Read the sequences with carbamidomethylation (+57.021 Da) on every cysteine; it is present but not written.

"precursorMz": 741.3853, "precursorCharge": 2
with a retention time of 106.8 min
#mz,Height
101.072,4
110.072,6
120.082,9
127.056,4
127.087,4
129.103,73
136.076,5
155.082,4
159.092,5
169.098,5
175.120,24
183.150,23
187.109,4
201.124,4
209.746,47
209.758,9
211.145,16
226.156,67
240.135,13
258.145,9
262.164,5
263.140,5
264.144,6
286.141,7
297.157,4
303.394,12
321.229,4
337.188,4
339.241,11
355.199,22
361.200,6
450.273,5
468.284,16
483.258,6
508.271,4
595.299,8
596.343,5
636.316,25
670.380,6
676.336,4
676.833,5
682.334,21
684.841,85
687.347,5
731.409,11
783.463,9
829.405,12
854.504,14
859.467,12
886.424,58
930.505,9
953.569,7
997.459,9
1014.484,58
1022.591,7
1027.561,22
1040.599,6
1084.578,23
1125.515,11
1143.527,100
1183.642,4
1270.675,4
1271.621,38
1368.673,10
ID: IPKEQGFSSFWR
P(correct): 99%
Calculated monoisotopic mass: 1480.7463 Da
Precursor mass error: +6.6 ppm
Bonds covered: 11 of 11
Residues whose order the peaks leave open: none
Interpreted peaks:
  101.072 immonium Q
  120.082 immonium F
  159.092 immonium W
  175.120 y1
  183.150 a2
  211.145 b2
  226.156 internal-PK
  240.135 internal-KE-18
  258.145 internal-KE
  321.229 b3-18
  337.188 internal-PKE-18
  339.241 b3
  355.199 internal-PKE
  361.200 y2
  450.273 b4-18
  468.284 b4
  483.258 internal-PKEQ
  508.271 y3
  595.299 y4
  596.343 b5
  636.316 y10^2+
  682.334 y5
  684.841 y11^2+
  687.347 internal-PKEQGF
  829.405 y6
  886.424 y7
  997.459 y8-17
  1014.484 y8
  1125.515 y9-18
  1143.527 y9
  1271.621 y10
  1368.673 y11

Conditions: Species sampled: Drosophila melanogaster. Digestion protease: trypsin. These are HCD spectra.